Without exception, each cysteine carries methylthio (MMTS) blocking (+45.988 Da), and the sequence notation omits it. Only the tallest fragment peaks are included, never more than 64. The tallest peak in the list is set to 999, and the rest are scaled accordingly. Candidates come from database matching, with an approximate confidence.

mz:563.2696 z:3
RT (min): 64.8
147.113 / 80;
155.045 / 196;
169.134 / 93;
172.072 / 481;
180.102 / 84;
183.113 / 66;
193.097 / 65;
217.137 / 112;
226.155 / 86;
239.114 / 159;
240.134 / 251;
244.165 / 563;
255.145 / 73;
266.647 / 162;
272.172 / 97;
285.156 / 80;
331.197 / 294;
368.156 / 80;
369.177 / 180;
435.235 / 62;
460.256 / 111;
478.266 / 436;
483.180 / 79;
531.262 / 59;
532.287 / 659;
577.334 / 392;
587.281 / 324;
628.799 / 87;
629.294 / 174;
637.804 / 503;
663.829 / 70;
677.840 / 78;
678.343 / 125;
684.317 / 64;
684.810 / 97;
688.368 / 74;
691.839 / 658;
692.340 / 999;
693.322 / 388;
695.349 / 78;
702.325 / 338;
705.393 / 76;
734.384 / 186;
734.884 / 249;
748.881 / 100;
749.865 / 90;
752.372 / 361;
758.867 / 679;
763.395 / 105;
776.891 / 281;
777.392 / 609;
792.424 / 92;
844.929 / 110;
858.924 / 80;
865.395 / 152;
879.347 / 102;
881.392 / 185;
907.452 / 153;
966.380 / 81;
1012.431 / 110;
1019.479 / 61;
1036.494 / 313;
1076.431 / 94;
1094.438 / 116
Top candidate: GNLETHEDSQVFSPK
ID confidence: 0.99
Close rivals: none
Modifications: none
Calculated mass: 1686.7849 Da
Error: +1.2 ppm
Share of listed intensity explained: 49%
Cleavages seen: 13 of 14
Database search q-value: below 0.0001
From protein: Zinc finger CCCH domain-containing protein 13 (Zc3h13, E9Q784)
Organism: Mus musculus
Neutral mass: 1686.787 Da
Residues whose order the peaks leave open: G1-N2
Fragment ions:
147.113	y1
244.165	y2
331.197	y3
478.266	y4
577.334	y5
705.393	y6
792.424	y7
907.452	y8
1036.494	y9
587.281	y10^2
637.804	y11^2
702.325	y12^2
758.867	y13^2
172.072	b2
285.156	b3
226.155	y2-18
460.256	y4-18
688.368	y6-17
628.799	y11-18^2
629.294	y11-17^2
693.322	y12-18^2
749.865	y13-18^2
155.045	b2-17
879.347	b8-17
966.380	b9-17
1094.438	b10-17
239.114	internal-TH
368.156	internal-ETH
483.180	internal-THED

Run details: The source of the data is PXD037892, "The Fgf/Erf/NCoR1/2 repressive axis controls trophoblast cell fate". The sample is from Mus musculus. Anti-FLAG M2 co-immunoprecipitation from nuclear extracts of Tbl1x-3xFlag trophoblast stem cells; on-bead trypsin/LysC digestion; nano RSLC coupled to Orbitrap Fusion Lumos or Q Exactive HF. Sample conditions: strain: TSGFP trophoblast stem cell line; material: trophoblast stem cells; genotype: Tbl1x-3xFlag overexpression; treatment: PD0325901; dose: 3 µM; extract: anti-FLAG co-immunoprecipitation of nuclear extract, on-bead digest; method: Orbitrap Fusion Lumos. The peptides result from digestion with trypsin. Fragmentation = HCD.